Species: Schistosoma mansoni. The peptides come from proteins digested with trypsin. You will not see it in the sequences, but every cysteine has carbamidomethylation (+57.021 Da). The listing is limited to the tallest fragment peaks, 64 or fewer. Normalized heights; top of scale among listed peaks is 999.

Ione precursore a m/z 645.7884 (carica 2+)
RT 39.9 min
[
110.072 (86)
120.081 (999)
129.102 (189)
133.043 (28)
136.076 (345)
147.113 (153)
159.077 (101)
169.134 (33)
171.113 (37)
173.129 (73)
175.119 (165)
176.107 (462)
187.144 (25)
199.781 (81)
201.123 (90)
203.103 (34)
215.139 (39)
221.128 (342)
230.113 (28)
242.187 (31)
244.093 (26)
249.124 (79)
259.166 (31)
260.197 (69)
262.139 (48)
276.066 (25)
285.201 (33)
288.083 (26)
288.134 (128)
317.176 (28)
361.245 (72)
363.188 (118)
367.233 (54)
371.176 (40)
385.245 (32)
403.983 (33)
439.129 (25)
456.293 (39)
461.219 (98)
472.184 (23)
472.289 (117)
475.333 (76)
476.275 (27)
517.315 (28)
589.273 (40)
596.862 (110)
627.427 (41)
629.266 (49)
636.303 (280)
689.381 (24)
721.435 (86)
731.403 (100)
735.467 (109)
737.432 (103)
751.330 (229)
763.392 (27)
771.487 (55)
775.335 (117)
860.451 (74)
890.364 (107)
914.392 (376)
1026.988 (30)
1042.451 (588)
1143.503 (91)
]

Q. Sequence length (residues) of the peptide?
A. A total of 11 residues.

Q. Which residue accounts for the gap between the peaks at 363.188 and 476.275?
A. The spacing comes out at 113.087. That corresponds to leucine or isoleucine (L/I), residue mass 113.084.

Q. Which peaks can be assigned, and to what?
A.
120.081 → immonium F
129.102 → y1-H2O
133.043 → immonium C(cam)
136.076 → immonium Y
147.113 → y1
159.077 → internal TG
187.144 → internal LT-CO
215.139 → internal LT
221.128 → a2
230.113 → internal TGA
249.124 → b2
262.139 → y2
276.066 → internal DC
288.134 → b3-H2O
363.188 → y3
439.129 → internal YDC
476.275 → y4
636.303 → y5
751.330 → y6
914.392 → y7
1042.451 → y9
1143.503 → y10

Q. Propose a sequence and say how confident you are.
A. {"FTGAYDCLTDK": "high, 99%"}

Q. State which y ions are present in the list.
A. y1, y2, y3, y4, y5, y6, y7, y9 and y10.

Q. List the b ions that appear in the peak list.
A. b2.

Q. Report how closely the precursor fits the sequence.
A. The calculated m/z is 645.7872, so the error is +1.9 ppm.